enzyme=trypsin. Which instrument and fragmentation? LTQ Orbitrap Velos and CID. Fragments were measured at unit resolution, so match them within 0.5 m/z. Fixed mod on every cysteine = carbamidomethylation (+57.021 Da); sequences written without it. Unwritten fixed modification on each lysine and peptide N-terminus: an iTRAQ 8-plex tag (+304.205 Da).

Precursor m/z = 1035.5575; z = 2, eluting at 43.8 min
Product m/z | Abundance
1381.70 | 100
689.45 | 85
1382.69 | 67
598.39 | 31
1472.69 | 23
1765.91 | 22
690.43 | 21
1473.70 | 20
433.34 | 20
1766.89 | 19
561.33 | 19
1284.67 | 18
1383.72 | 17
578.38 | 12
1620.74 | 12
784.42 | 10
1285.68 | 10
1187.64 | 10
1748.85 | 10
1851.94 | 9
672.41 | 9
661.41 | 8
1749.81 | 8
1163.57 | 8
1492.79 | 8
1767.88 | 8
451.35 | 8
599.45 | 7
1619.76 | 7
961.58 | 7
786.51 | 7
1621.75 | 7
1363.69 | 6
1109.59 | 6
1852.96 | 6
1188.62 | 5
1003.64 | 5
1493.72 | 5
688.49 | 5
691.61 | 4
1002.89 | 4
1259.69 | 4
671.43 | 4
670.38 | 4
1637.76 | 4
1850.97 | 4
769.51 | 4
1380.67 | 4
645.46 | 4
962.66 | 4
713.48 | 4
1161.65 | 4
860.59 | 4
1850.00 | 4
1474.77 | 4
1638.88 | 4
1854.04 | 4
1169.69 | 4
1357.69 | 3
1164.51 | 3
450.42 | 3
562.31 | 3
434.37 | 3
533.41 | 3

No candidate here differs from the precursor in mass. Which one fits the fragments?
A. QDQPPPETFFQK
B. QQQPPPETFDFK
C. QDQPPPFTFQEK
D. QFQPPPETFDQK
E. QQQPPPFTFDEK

Select B (QQQPPPETFDFK). Matched b and y ions per candidate: 4 for A, 18 for B, 4 for C, 4 for D and 11 for E.

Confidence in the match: near certain, 99%
Annotation:
mz,ion
433.34,b1 or y1-H2O
451.35,y1
533.41,a2
561.33,b2
562.31,b2 13C
598.39,y2
599.45,y2 13C
661.41,a3
671.43,b3-H2O
672.41,b3-NH3
689.45,b3
690.43,b3 13C
713.48,y3
769.51,b4-NH3
786.51,b4
860.59,y4
961.58,y5
1109.59,b7
1169.69,y7-H2O
1187.64,y7
1188.62,y7 13C
1284.67,y8
1285.68,y8 13C
1357.69,b9
1363.69,y9-H2O
1381.70,y9
1382.69,y9 13C
1472.69,b10
1473.70,b10 13C
1492.79,y10-NH3
1493.72,y10-NH3 13C
1619.76,b11
1620.74,y11-NH3
1621.75,y11-NH3 13C
1637.76,y11
1638.88,y11 13C